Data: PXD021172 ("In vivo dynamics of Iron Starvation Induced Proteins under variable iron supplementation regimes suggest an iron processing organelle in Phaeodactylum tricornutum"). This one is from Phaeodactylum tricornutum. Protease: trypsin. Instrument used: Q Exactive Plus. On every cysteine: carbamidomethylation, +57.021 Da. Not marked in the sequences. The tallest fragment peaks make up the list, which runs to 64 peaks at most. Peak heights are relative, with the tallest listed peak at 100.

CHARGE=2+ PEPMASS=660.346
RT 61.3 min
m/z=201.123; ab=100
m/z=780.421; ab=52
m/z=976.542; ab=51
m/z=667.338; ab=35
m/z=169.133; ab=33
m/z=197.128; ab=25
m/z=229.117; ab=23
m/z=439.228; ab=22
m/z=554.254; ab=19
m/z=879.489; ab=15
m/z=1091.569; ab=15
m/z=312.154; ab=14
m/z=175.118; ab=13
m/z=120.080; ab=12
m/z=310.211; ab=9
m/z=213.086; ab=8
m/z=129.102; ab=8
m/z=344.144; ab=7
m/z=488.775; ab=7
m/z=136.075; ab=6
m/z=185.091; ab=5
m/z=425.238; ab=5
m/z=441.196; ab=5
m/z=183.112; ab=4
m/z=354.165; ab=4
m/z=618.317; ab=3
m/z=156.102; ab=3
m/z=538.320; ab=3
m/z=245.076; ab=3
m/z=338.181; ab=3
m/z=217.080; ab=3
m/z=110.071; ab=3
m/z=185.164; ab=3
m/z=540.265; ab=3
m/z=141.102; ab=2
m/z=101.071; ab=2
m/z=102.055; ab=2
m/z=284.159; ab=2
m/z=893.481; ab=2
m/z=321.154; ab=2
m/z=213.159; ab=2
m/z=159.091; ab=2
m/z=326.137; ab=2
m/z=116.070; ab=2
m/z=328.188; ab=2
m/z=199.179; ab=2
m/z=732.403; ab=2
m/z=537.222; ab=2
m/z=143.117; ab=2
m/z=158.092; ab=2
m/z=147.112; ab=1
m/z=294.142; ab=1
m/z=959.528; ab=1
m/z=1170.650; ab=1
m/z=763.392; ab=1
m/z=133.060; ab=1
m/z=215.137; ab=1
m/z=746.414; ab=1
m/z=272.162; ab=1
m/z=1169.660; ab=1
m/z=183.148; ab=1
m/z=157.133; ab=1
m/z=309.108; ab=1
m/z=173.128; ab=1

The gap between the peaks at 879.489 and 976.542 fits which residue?
A gap of 97.053 fits proline (P), residue mass 97.053.

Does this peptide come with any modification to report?
No, there is none to report.

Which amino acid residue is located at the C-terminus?
Arginine, symbol R.

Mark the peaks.
ion	m/z
y1 +R	175.118
y2 +Y	338.181
y3 +T	439.228
y4 +D	554.254
y5 +L	667.338
y6 +L	780.421
y7 +V	879.489
y8 +P	976.542
y8^2+	488.775
y9 +D	1091.569
b2 +DI	229.117
b3 +D	344.144
b4 +P	441.196
b5 +V	540.265
y1-NH3	158.092
y2-NH3	321.154
y6-NH3	763.392
b3-H2O	326.137
a2	201.123
PV-CO internal	169.133
DP-CO internal	185.091
VL-CO internal	185.164
PV internal	197.128
DP internal	213.086
VL internal	213.159
DT internal	217.080
PVL internal	310.211
DPV internal	312.154
IDPV internal	425.238
PVLLD internal	538.320
imm Y	136.075

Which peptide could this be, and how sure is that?
DIDPVLLDTYR (confidence 99%)

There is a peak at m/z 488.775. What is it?
m/z 488.775 is labelled y8^2+, which refers to the last 8 residues (PVLLDTYR), charge 2+.

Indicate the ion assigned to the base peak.
Peak m/z 201.123 -> a2: the first 2 residues (DI), charge 1+, minus CO.

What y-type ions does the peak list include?
y1, y2, y3, y4, y5, y6, y7, y8 and y9.

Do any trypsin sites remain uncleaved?
No.